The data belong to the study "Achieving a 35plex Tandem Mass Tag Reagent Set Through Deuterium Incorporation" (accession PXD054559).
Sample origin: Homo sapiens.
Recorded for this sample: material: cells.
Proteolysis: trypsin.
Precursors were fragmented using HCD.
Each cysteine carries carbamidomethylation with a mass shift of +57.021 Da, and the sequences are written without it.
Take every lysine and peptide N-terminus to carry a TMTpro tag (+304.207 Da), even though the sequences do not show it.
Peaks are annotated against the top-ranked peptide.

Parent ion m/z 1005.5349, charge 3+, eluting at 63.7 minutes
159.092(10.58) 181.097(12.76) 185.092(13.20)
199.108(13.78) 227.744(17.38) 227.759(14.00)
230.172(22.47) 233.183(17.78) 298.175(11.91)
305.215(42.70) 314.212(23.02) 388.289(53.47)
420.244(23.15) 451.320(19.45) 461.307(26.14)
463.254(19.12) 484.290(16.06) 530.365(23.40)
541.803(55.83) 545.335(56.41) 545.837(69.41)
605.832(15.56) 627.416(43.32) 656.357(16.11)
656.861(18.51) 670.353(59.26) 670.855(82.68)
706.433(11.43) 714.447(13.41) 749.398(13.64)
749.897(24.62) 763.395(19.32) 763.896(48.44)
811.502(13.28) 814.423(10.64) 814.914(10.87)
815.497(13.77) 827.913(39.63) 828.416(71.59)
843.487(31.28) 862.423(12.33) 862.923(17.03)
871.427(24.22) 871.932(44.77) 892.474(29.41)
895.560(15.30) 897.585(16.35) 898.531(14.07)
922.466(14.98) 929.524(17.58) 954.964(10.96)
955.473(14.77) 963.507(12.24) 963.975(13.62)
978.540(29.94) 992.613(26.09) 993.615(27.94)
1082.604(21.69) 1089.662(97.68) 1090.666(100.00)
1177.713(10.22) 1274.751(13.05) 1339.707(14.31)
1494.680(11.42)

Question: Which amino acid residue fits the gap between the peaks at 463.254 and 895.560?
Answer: Observed difference: 432.306. Matching residue: lysine (K) with a TMTpro tag. Residue mass: 432.302.

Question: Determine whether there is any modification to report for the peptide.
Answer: No, there is none to report.

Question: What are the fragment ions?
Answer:
463.254	y4
895.560	y5
992.613	y6
1089.662	y7
545.335	y7++
420.244	b1
484.290	b3++
1082.604	b4
541.803	b4++
605.832	b5++
1339.707	b6
670.353	b6++
763.395	b7++
827.913	b8++
871.427	b9++
862.423	b9-H2O++
862.923	b9-NH3++
954.964	b11-NH3++
298.175	int(PTV)
627.416	int(PPK)
714.447	int(SPPK)
811.502	int(PSPPK)
159.092	W immonium
305.215	cleaved tag
545.837	y7++ isotope
670.855	b6++ isotope
828.416	b8++ isotope
871.932	b9++ isotope
955.473	b11-NH3++ isotope
993.615	y6 isotope
1090.666	y7 isotope

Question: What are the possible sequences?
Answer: DKDDQEWESPSPPKPTVF (prob. 0.99)